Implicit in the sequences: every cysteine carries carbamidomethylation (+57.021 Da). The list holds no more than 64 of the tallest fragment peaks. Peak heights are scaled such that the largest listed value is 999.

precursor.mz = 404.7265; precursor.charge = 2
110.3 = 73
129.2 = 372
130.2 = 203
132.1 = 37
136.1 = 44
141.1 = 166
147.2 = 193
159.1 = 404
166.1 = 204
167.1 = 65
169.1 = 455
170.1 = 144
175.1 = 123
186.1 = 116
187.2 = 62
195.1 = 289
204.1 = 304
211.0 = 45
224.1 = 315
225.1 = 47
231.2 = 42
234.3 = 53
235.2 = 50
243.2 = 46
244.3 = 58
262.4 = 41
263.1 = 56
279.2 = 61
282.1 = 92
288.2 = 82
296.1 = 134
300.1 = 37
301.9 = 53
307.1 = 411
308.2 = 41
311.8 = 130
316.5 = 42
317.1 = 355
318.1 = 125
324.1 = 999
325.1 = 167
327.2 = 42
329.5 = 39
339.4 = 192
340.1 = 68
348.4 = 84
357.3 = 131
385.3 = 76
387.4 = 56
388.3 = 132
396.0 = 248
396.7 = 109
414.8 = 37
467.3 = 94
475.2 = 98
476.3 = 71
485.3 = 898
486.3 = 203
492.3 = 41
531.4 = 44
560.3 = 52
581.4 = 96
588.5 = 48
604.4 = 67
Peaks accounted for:
  147.2 y1 +K
  204.1 y2 +G
  317.1 y3 +I
  388.3 y4 +A
  485.3 y5 +P
  311.8 y6²⁺ +H
  324.1 b2 +WH
  492.3 b4 +PA
  129.2 y1-H2O
  186.1 y2-H2O
  296.1 a2
  396.0 p-H2O²⁺
  486.3 y5+i
Peptide matches:
1. WHPAIGK, probability 99%
PTMs: none
Theoretical neutral mass: 807.4392 Da
Backbone bonds with an ion: 6 of 6

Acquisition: Sample: Methylorubrum extorquens PA1. Sample conditions: strain: PA1; material: bacterial cells. Proteolytic enzyme: trypsin. Instrument: Orbitrap Fusion; fragmentation: HCD. Expect fragment mass errors of up to 0.5 m/z.